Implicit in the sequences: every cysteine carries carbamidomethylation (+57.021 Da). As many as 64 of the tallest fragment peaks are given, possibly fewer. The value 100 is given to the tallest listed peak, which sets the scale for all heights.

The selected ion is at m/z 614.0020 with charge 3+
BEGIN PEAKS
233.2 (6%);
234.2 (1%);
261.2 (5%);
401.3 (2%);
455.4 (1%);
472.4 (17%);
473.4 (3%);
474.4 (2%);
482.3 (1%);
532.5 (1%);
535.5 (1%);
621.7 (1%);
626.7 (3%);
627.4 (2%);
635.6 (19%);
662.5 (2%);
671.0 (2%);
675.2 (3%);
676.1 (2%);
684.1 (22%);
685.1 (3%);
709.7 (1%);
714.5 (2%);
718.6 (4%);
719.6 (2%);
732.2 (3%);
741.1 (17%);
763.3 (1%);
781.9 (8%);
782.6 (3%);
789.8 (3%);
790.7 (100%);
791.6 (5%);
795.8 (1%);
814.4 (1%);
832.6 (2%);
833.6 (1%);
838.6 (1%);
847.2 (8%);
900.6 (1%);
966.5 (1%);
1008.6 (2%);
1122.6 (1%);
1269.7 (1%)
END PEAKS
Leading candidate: FLVNPHDNANFVALLR
Confidence: 99%
Close rivals: -
Chemical formula: C85H130N24O22
Share of listed intensity explained: 79%
Cleavages seen: 8 of 15
Order taken from the database: P5-A9, F11-V12, L14-R16
Labelled peaks:
- 401.3: y3 +LLR
- 472.4: y4 +A
- 718.6: y6 +FV
- 832.6: y7 +N
- 684.1: y12++
- 741.1: y13++ +N
- 790.7: y14++ +V
- 847.2: y15++ +L
- 261.2: b2 +FL
- 1008.6: b9
- 1122.6: b10 +N
- 732.2: y13-H2O++
- 233.2: a2
- 635.6: y11++ or b11++
- 473.4: y4 13C
- 719.6: y6 13C
- 833.6: y7 13C

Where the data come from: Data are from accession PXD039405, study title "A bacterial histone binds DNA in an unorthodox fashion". Experimental condition: organism: Bdellovibrio bacteriovorus; material: cells; extract: sucrose gradient top fraction (soluble cytosolic proteins); method: LTQ Orbitrap Velos, CID, 120 min stepped gradient. Proteins were subjected to digestion with trypsin. The technique used to fragment the peptides was CID. Fragment masses are of low resolution, good to about 0.5 m/z.